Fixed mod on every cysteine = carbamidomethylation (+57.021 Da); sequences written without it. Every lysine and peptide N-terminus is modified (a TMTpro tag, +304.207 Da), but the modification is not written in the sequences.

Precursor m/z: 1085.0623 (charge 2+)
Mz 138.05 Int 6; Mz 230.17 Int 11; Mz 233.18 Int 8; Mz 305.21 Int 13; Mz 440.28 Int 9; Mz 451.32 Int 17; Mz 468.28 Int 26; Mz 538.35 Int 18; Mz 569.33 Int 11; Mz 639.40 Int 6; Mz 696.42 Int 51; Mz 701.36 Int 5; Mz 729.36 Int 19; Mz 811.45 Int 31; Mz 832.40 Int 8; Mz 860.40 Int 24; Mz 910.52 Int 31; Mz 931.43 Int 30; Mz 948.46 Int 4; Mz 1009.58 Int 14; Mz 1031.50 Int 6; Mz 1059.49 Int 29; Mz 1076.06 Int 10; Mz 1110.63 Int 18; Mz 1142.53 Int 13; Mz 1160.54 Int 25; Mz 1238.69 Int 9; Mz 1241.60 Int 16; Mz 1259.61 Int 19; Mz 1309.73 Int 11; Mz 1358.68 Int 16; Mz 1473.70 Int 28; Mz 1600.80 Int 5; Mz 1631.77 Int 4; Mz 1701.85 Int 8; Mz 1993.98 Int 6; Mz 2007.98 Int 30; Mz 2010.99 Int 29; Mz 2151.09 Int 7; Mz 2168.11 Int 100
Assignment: YTCMAQTVVDGTSK (prob. 0.99)
Molecular formula: C80[13C]14H155N19[15N]4O30S2
Error: -0.1 ppm
Matched intensity: 72%
Bonds covered: 13 of 13
Protein's organism: Rattus norvegicus
Measured neutral mass: 2168.110 Da
Identified fragments:
305.21 → intact tag
440.28 → a1
451.32 → y1
468.28 → b1
538.35 → y2
569.33 → b2
639.40 → y3
696.42 → y4
701.36 → a3
729.36 → b3
811.45 → y5
832.40 → a4
860.40 → b4
910.52 → y6
931.43 → b5
1009.58 → y7
1031.50 → a6
1059.49 → b6
1076.06 → p-18^2
1110.63 → y8
1142.53 → b7-18
1160.54 → b7
1238.69 → y9
1241.60 → b8-18
1259.61 → b8
1309.73 → y10
1358.68 → b9
1473.70 → b10
1600.80 → y12
1631.77 → b12
1701.85 → y13

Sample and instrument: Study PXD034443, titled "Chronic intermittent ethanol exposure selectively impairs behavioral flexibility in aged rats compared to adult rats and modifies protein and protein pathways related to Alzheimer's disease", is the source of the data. Species: Rattus norvegicus. Conditions of this sample: material: hippocampus; time: aged (70 weeks old at start); tmt mix: ethanol gavage and water gavage rats; fraction: 17. Digested with trypsin. What were the spectra measured on? Q Exactive HF.